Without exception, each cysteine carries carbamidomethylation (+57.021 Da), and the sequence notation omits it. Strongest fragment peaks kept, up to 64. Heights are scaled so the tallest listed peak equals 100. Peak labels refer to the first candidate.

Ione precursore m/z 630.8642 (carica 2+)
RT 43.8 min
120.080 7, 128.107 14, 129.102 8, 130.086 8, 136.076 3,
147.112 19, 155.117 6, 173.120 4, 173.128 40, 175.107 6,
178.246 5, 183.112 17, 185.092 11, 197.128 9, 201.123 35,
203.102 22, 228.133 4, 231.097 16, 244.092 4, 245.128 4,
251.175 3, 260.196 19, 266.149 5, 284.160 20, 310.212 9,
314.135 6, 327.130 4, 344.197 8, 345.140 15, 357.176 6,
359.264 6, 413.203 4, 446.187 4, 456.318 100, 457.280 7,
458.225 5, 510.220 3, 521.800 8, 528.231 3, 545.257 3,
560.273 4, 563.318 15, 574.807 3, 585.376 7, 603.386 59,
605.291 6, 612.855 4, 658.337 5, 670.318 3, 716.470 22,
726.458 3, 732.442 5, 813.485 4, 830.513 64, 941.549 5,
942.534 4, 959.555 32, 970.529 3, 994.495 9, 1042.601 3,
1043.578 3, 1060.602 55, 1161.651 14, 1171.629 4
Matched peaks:
147.112: y1
260.196: y2
359.264: y3
456.318: y4
603.386: y5
716.470: y6
830.513: y7
959.555: y8
1060.602: y9
1161.651: y10
201.123: b2
545.257: b5
658.337: b6
129.102: y1-H2O
130.086: y1-NH3
813.485: y7-NH3
941.549: y8-H2O
942.534: y8-NH3
1042.601: y9-H2O
1043.578: y9-NH3
521.800: y9-H2O++
183.112: b2-H2O
284.160: b3-H2O
413.203: b4-H2O
528.231: b5-NH3
173.128: a2
175.107: internal-TT-CO
185.092: internal-TT-H2O
197.128: internal-PV
203.102: internal-TT
228.133: internal-NI
231.097: internal-TE
244.092: internal-EN
245.128: internal-FP
310.212: internal-PVI
327.130: internal-TEN-H2O
344.197: internal-FPV
345.140: internal-TEN
357.176: internal-ENI
446.187: internal-TTEN
457.280: internal-IFPV
458.225: internal-TENI
120.080: imm(F)
Match: VTTENIFPVIK
Estimated probability: 99%
Competing matches: none in contention
Mods: none
Elemental formula: C59H97N13O17
Mass error: +1.0 ppm
Share of listed intensity explained: 86%
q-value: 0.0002
Residues whose order the peaks leave open: none

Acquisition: The sample was sourced from Prevotella intermedia ATCC 25611 = DSM 20706. Recorded for this sample: strain: ATCC 25611. Digestion protease: trypsin. The instrument used was Orbitrap Fusion Lumos.